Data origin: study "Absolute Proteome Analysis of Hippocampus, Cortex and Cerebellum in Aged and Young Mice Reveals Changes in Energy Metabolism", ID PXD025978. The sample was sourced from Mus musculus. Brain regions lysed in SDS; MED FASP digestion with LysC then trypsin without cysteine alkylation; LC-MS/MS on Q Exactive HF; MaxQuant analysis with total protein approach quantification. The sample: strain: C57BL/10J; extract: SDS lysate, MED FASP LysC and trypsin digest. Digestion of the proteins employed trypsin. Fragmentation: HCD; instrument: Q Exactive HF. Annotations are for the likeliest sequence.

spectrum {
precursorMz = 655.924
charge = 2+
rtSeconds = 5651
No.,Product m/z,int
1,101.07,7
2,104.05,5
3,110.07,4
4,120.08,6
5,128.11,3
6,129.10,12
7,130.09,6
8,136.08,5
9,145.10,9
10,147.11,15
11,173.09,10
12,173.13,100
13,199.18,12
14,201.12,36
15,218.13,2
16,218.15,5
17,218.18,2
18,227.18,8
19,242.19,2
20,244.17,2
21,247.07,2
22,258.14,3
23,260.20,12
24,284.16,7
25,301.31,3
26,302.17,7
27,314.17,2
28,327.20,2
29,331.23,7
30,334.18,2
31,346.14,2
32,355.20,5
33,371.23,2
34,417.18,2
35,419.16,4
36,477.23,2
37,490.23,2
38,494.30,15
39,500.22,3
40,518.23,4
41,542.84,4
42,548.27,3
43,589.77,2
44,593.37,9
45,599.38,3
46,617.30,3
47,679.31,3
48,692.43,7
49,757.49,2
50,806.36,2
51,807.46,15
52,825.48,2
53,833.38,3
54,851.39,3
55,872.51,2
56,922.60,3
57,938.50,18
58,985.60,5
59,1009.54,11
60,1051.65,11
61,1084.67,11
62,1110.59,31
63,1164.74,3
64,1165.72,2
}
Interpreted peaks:
147.11	y(1)
199.18	a(2)
129.10	y(1)-H2O
260.20	y(2)
1051.65	b(9)
1084.67	y(9)
227.18	b(2)
130.09	y(1)-NH3
985.60	y(8)
542.84	y(9)++
1164.74	b(10)
599.38	y(10)++
922.60	b(8)
371.23	y(3)-H2O
242.19	y(2)-H2O
872.51	y(7)
757.49	y(6)
Putative IDs: {"LIVLDRLVELK": "confident"}
PTMs: none; Chemical formula: C61H111N15O16; Explained intensity: 23%; Protein: Coatomer subunit beta (Copb1, Q9JIF7); Residues: 299-309; Taxon: Mus musculus; Observed mass: 1309.833 Da; Order not shown by the fragments: R6-V8
Likely also present: TVTAMDVVYALK [z=2] - b(2) 201.12, b(3) 302.17, y(3) 331.23, y(4) 494.30, y(5) 593.37, y(6) 692.43, y(7) 807.46, y(8) 938.50, y(9) 1009.54, y(10) 1110.59